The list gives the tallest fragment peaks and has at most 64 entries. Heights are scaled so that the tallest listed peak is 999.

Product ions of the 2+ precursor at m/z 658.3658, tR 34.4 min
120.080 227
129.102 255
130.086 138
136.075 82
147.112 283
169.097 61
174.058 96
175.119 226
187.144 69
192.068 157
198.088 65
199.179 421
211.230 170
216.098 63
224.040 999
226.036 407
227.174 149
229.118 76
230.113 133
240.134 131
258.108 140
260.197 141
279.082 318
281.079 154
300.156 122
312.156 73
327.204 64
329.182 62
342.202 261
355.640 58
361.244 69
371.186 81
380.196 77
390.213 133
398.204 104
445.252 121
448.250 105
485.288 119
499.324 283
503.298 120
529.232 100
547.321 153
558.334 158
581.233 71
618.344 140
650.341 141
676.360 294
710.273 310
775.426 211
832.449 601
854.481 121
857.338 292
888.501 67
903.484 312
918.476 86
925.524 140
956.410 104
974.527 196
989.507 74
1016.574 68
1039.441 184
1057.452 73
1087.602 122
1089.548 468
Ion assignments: 175.119 is y(1) +R | 448.250 is y(4) +TAT | 547.321 is y(5) +V | 676.360 is y(6) +E | 775.426 is y(7) +V | 832.449 is y(8) +G | 903.484 is y(9) +A | 974.527 is y(10) +A | 1089.548 is y(11) +D | 227.174 is b(2) +LL | 342.202 is b(3) +D | 199.179 is a(2) | 258.108 is int. DAA | 300.156 is int. LDA
Likeliest peptide: LLDAAGVEVTATR
Reliability: almost certain, 99%
Chemical formula: C56H98N16O20 | Precursor mass error: +2.1 ppm | Explained intensity: 32% | Cleavages seen: 9 of 12 | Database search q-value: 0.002 | Neutral mass: 1314.717 Da | Residues whose order the peaks leave open: T10-T12
Likely also present: QSLANM(+15.99)VLAAQR, charge 2, m/z 659.35; its peaks: 216.098 is b(2) | 329.182 is b(3) | 445.252 is y(4) | 558.334 is y(5) | 918.476 is y(8)

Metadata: The digest was prepared with trypsin. MS used: Q Exactive HF.